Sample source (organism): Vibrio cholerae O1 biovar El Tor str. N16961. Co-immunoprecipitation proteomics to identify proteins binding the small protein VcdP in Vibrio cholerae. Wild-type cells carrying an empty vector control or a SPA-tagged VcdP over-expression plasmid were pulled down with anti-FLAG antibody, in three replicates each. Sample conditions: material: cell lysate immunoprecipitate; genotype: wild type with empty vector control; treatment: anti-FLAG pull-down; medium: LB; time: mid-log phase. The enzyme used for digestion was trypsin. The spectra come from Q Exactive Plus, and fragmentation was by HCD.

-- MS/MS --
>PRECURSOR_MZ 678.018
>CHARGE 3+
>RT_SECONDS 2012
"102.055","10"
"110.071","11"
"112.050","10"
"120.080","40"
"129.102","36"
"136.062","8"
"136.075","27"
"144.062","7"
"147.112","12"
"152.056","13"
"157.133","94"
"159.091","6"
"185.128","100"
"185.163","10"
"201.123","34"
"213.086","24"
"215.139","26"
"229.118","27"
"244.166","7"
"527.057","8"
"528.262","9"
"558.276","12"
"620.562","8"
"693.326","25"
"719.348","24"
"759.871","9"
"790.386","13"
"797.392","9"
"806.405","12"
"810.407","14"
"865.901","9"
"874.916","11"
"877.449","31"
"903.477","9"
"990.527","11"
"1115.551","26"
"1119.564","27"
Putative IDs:
1. ALVETNGDIELAIENM[Oxidation]RK, very strong
Modified residues: oxidation on M16
Theoretical neutral mass: 2031.0307 Da
Matched intensity: 60%
Backbone bonds with an ion: 10 of 17
Source protein: Elongation factor Ts (tsf, Q9KPV3)
Protein positions: 25-42
Protein's organism: Vibrio cholerae
Residues the ladder does not order: A1-L2, N6-I9, E14-R17
Fragment matches: 147.112 = y1 | 693.326 = y5 | 806.405 = y6 | 877.449 = y7 | 990.527 = y8 | 1119.564 = y9 | 759.871 = y13²⁺ | 810.407 = y14²⁺ | 874.916 = y15²⁺ | 185.128 = b2 | 129.102 = y1-H2O | 865.901 = y15-H2O²⁺ | 157.133 = a2 | 201.123 = internal VE-CO | 229.118 = internal VE | 102.055 = E immonium